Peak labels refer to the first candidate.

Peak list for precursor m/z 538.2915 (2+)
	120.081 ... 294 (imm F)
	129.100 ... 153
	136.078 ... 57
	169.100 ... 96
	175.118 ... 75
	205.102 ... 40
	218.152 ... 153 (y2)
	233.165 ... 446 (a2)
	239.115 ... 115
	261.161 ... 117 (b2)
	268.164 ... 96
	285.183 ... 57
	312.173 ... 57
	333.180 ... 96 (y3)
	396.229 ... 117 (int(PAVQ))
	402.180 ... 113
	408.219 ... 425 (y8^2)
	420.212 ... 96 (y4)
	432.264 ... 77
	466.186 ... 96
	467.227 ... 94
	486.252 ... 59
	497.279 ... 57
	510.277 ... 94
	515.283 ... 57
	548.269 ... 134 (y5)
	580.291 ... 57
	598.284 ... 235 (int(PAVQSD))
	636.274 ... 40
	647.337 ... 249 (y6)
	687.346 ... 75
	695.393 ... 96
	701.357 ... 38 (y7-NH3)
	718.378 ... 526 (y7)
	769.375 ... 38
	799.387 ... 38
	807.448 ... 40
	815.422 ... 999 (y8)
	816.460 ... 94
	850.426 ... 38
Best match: FIPAVQSDAK (0.99)
PTMs: none
Chemical formula: C49H78N12O15
Matched intensity: 67%
Bonds covered: 7 of 9
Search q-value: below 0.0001
Order taken from the database: F1-I2, A9-K10

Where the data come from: Sample species: Cyprinus carpio. Conditions of this sample: material: skin mucus; treatment: Ichthyophthirius multifiliis exposure by cohabitation; time: 1 day post-exposure; group: exposed 1 day. Protease used: trypsin. Which instrument? TripleTOF 5600.